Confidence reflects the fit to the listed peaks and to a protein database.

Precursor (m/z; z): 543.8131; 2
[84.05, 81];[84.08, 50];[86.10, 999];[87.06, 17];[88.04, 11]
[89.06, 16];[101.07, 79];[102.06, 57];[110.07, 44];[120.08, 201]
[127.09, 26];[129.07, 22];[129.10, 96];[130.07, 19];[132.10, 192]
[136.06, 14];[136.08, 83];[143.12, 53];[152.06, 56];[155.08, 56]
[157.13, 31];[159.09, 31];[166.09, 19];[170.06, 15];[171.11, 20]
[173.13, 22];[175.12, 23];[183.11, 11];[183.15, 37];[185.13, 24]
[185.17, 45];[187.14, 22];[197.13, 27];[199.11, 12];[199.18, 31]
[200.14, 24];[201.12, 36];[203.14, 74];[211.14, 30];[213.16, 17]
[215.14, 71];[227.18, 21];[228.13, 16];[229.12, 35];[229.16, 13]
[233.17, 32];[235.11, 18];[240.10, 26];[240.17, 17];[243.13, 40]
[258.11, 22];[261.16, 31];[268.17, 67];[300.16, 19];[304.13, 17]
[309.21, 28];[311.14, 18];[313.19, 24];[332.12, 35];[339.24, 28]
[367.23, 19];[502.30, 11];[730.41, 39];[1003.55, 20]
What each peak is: 84.05 [imm(E-H2O)], 86.10 [imm(L/I)], 101.07 [imm(Q)], 102.06 [imm(E)], 120.08 [imm(F)], 127.09 [a(2)], 132.10 [y(1)], 155.08 [b(2)], 183.15 [PL-CO internal], 185.13 [y(2)-H2O], 185.17 [LV-CO internal], 203.14 [y(2)], 211.14 [PL internal], 213.16 [LV internal], 215.14 [LE-CO internal], 233.17 [FL-CO internal], 240.10 [EQ-H2O internal], 240.17 [a(3)], 243.13 [LE internal], 258.11 [EQ internal], 261.16 [FL internal], 268.17 [b(3)], 313.19 [y(3)-H2O], 339.24 [a(4)], 367.23 [b(4)]
Peptide call: GPLVFLEQAL
Est. probability: 98%
Lower-ranked matches: none found
Share of listed intensity explained: 68%
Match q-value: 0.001
Taxon: Mus musculus
Observed mass: 1085.612 Da
Cleavage: one end was not made by the enzyme
Order not shown by the fragments: G1-P2, F5-Q8

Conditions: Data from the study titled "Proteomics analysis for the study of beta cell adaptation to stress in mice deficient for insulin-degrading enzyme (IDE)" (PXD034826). Biological source: Mus musculus. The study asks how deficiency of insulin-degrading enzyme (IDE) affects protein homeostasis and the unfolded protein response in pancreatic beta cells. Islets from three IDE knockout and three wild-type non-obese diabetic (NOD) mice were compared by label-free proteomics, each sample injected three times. The sample: strain: NOD; material: pancreatic islets. Protein digestion was performed with trypsin. Instrument of acquisition: timsTOF. These are deconvoluted peaks, so an ion of higher charge, the precursor included, can appear at its 1+ m/z.